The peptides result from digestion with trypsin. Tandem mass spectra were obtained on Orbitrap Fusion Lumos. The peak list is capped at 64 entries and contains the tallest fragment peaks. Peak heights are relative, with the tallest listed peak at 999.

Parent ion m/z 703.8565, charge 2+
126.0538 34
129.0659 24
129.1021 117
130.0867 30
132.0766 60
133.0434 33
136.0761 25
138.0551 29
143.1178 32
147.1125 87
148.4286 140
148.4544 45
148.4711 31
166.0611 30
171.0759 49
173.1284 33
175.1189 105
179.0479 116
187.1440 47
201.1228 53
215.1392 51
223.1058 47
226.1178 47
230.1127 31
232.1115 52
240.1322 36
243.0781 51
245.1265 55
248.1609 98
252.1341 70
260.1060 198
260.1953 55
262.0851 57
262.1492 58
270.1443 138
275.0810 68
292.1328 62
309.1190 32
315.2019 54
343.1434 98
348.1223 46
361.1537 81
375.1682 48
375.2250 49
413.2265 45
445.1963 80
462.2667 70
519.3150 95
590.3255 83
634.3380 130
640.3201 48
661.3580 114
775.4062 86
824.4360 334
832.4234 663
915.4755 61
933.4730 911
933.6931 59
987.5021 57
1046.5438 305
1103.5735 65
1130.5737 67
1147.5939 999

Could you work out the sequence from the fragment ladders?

The precursor at m/z 703.8565, charge 2+, has a neutral mass of 1405.698 Da.

y ladder from the C-terminus, baseline water + proton = 19.018:
y1 175.1189: +156.1011 = R
y2 262.1492: +87.0303 = S
y4 462.2667: +200.1175 = tentatively L/I + S, or T + V, order unknown
y5 590.3255: +128.0588 = Q
y6 661.3580: +71.0325 = A
y7 775.4062: +114.0482 = N
y8 832.4234: +57.0172 = G
y9 933.4730: +101.0496 = T
y10 1046.5438: +113.0708 = L/I
y11 1147.5939: +101.0501 = T
What is left from the last y ion to MH+: 259.11 = tentatively C(+57.02) + V, or M + Q, order unknown

Stepping through the b ions from the N-terminus, beginning from a proton (1.007):
b2 260.1060: +259.0987 = tentatively C(+57.02) + V, or M + Q, order unknown
b3 361.1537: +101.0477 = T

That gives [gap 259.0987]TLTGNAQ[gap 200.1175]SR; these steps do not settle the rest. Each L may be isoleucine.

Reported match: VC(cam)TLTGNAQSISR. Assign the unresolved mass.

VC(cam) weighs 259.099, for the gap of 259.0987.
SI weighs 200.116, for the gap of 200.1175.
Whole peptide: calculated 1405.698 Da, measured 1405.698.

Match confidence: 0.99
Peak annotations: y11 = 1147.5939, y9 = 933.4730, y8 = 832.4234, y10 = 1046.5438, b2 = 260.1060, y6 = 661.3580, y1 = 175.1189, b3-H2O = 343.1434, y7 = 775.4062, y5 = 590.3255, b3 = 361.1537, y4 = 462.2667, y11-NH3 = 1130.5737, y2 = 262.1492, int C(cam)T = 262.0851, y2-NH3 = 245.1265, int SI = 201.1228, a2 = 232.1115, int TL = 215.1392, int C(cam)TL = 375.1682, int TL-CO = 187.1440, int SI-CO = 173.1284, C(cam) immonium = 133.0434